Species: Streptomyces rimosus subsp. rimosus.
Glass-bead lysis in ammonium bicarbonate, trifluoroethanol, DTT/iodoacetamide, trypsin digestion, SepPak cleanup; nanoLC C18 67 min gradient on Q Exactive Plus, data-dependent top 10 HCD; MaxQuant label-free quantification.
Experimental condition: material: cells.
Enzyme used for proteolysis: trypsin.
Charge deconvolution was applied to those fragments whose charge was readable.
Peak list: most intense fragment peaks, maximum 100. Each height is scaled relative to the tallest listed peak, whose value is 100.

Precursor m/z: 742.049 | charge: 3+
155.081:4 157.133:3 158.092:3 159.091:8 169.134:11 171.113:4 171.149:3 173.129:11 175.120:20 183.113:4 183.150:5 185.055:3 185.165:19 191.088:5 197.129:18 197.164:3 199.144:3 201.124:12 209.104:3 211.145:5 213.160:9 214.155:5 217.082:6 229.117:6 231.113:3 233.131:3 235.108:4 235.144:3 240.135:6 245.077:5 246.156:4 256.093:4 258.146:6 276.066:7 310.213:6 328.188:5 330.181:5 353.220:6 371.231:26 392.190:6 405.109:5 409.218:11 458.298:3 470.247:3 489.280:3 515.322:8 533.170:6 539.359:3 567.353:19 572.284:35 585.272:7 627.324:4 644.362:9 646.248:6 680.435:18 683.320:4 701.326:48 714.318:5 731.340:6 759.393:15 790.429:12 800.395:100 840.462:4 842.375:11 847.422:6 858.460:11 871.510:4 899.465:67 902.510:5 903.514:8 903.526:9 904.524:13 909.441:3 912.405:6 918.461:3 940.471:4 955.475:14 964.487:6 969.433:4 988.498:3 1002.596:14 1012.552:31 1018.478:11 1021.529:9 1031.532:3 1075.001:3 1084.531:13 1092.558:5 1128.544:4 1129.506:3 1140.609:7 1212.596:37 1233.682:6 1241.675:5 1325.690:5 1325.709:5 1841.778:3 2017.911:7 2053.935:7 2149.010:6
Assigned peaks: 175.120 y1, 246.156 y2, 409.218 y3, 572.284 y4, 701.326 y5, 800.395 y6, 899.465 y7, 1012.552 y8, 1140.609 y9, 258.146 b2, 371.231 b3, 567.353 b5, 680.435 b6, 840.462 b7, 1084.531 b9, 1212.596 b10, 1325.690 b11, 158.092 y1-NH3, 392.190 y3-NH3, 683.320 y5-H2O, 918.461 y15-H2O^2, 240.135 b2-H2O, 353.220 b3-H2O, 539.359 a5, 169.134 internal PV-CO, 171.149 internal VV-CO, 183.150 internal IP-CO, 185.165 internal VI-CO, 197.129 internal PV, 199.144 internal VV, 201.124 internal VE-CO, 211.145 internal IP, 213.160 internal VI, 217.082 internal DE-CO, 229.117 internal VE, 235.108 internal YA, 245.077 internal DE, 276.066 internal C[Carbamidomethyl]D, 310.213 internal IPV, 328.188 internal VVE, 405.109 internal C[Carbamidomethyl]DE, 470.247 internal PVIC[Carbamidomethyl], 533.170 internal C[Carbamidomethyl]DEQ, 585.272 internal PVIC[Carbamidomethyl]D, 714.318 internal PVIC[Carbamidomethyl]DE
Peptide call: KEIPVIC[Carbamidomethyl]DEQLVVEYYAR
Assignment confidence: very high
Close rivals: nothing close
Modified residues: carbamidomethylation on C7
Chemical formula: C100H158N24O31S
Calculated monoisotopic mass: 2223.1246 Da
Explained intensity: 65%
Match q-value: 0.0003
Protein: Small ribosomal subunit protein uS4 (rpsD, A0ABY3ZAN9)
Residues: 186-203
Taxon: Streptomyces rimosus
Order not fixed by the main ion series: K1-E2, P4-V5, D8-E9